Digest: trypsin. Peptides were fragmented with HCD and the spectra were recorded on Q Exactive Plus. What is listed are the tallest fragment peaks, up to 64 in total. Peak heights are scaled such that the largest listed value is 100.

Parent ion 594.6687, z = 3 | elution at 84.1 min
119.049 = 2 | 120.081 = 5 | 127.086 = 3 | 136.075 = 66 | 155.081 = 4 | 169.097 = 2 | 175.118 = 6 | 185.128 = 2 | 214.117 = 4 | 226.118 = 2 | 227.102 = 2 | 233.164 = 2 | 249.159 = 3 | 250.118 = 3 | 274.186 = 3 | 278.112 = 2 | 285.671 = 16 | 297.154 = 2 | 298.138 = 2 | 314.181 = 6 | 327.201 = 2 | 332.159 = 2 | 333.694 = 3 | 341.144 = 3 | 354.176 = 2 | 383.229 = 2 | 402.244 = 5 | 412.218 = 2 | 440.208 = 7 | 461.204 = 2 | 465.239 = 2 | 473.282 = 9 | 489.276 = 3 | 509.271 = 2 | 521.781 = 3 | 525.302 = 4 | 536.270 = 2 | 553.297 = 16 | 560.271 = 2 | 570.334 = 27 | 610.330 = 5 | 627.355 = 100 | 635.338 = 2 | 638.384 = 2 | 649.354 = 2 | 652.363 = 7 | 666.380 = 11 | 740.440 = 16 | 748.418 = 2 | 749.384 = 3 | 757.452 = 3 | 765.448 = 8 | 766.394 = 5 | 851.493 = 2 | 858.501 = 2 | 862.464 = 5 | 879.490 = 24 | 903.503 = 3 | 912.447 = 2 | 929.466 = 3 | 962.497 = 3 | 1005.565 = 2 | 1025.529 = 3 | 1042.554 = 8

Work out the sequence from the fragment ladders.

Precursor record: m/z 594.6687 | charge 3+ | neutral mass 1780.984 Da.

y ladder from the C-terminus, baseline water + proton = 19.018:
y1 175.118: +156.100 = R
y2 274.186: +99.068 = V
y3 402.244: +128.058 = Q
y4 473.282: +71.038 = A
y5 570.334: +97.052 = P
y6 627.355: +57.021 = G
y7 740.440: +113.085 = L/I
y8 903.503: +163.063 = Y
The gap from the last y ion to the whole peptide (MH+) is 878.49, which corresponds to a stretch that the mass alone does not identify

We read the b series from the N-terminus, starting from a proton (1.007):
b ion 553.297: +552.290 = a stretch that the mass alone does not identify
b ion 666.380: +113.083 = L/I
b ion 765.448: +99.068 = V
b ion 879.490: +114.042 = N
b ion 1042.554: +163.064 = Y

Result: [552.290 Da]LVNYLGPAQVR, incomplete where a mass is shown. Read L as L or I.

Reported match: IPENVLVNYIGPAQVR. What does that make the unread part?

552.290 Da is IPENV, whose residues add up to 552.291.
Total: 1780.984 Da calculated, 1780.984 Da from the precursor.

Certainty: 99%
Assigned peaks:
127.086	internal GP-CO
136.075	imm. Y
155.081	internal GP
169.097	internal PA
175.118	y1
214.117	internal NV
226.118	internal GPA
227.102	internal PE
250.118	internal NY-CO
274.186	y2
278.112	internal NY
285.671	y5++
297.154	internal PAQ
314.181	y6++
327.201	internal NVL
341.144	internal PEN
354.176	internal GPAQ
402.244	y3
473.282	y4
509.271	y9++
525.302	a5
536.270	b5-NH3
553.297	b5
570.334	y5
610.330	y6-NH3
627.355	y6
638.384	a6
649.354	b6-NH3
652.363	internal PENVLV
666.380	b6
740.440	y7
748.418	b7-NH3
765.448	b7
851.493	a8
862.464	b8-NH3
879.490	b8
903.503	y8
1025.529	b9-NH3
1042.554	b9